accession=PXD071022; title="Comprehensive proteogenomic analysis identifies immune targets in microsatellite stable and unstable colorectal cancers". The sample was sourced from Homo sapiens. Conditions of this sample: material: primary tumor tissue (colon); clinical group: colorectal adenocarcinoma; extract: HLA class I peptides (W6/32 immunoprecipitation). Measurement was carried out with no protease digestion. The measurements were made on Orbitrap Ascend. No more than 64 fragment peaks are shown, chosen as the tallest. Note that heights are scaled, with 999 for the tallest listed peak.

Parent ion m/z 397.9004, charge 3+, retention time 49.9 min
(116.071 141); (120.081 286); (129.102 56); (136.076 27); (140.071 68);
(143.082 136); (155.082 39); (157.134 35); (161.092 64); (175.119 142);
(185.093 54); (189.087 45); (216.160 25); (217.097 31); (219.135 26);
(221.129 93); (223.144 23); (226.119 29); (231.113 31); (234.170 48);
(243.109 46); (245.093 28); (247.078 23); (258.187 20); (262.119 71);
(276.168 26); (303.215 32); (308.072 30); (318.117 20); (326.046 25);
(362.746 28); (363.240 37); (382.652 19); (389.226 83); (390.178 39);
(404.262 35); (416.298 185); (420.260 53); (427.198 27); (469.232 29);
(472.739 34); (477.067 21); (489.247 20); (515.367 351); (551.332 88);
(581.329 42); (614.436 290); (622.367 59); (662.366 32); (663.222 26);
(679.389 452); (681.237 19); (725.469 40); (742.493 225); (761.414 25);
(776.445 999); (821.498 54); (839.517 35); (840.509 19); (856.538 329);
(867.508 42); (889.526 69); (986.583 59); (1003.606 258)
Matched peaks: 175.12 y1 +R | 303.22 y2 +K | 416.30 y3 +L | 515.37 y4 +V | 258.19 y4++ | 614.44 y5 +V | 742.49 y6 +Q | 856.54 y7 +N | 1003.61 y8 +F | 189.09 b2 +ST | 725.47 y6-NH3 | 363.24 y6-NH3++ | 839.52 y7-NH3 | 420.26 y7-NH3++ | 986.58 y8-NH3 | 161.09 a2 | 243.11 int NQ | 262.12 int FN | 390.18 int FNQ | 489.25 int FNQV | 120.08 immonium F
Top hit: STFNQVVLKR, 99%
Mods: none | Chemical formula: C53H90N16O15 | Precursor mass error: +1.9 ppm | Bond coverage: 8 of 9 | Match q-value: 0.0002 | Source protein: Large ribosomal subunit protein eL18 (RPL18, Q07020) | Location: 41-50 | Species: Homo sapiens | Observed mass: 1190.679 Da | Residues the ladder does not order: S1-T2
Likely also present: ETALPGAFKTR (3+, m/z 397.56): 276.17 y2 | 404.26 y3 | 551.33 y4 | 622.37 y5 | 679.39 y6 | 776.45 y7 | 889.53 y8